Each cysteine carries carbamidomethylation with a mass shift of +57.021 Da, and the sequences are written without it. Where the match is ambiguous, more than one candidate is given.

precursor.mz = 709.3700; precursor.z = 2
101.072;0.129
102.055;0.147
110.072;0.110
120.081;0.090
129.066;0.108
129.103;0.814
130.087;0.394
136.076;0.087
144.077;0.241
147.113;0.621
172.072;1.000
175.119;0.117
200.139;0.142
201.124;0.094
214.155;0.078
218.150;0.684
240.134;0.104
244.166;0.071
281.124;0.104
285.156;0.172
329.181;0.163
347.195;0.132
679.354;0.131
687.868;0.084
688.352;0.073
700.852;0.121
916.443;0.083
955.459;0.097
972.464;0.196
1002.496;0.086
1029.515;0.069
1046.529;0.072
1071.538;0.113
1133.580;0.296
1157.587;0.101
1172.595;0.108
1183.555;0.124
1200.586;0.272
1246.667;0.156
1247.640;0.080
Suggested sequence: [Carbamyl]-QISSLRDEVEAK [99%]
PTMs: carbamylation on the N-terminus | Monoisotopic mass: 1416.7209 Da | Error: +3.2 ppm | Explained intensity: 76% | Bonds covered: 5 of 11 | Protein's organism: Homo sapiens | Residues the ladder does not order: S3-V9
Ions assigned: 101.072 -> immonium Q, 102.055 -> immonium E, 129.103 -> y1-H2O, 130.087 -> y1-NH3, 144.077 -> a1, 147.113 -> y1, 172.072 -> b1, 200.139 -> y2-H2O, 201.124 -> y2-NH3, 218.150 -> y2, 285.156 -> b2, 329.181 -> y3-H2O, 347.195 -> y3, 700.852 -> parent-NH3²⁺, 1029.515 -> y9-NH3, 1071.538 -> b9, 1133.580 -> y10, 1172.595 -> a10, 1183.555 -> b10-NH3, 1200.586 -> b10, 1246.667 -> y11

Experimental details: The analysed material came from Homo sapiens. The sample: material: lung tissue; clinical group: lung squamous cell carcinoma tumor; method: label-free LC-MS/MS, Q Exactive, basic reversed-phase fractionation; fraction: bRPLC fraction 02. Protease: trypsin. Tandem mass spectra were obtained by HCD.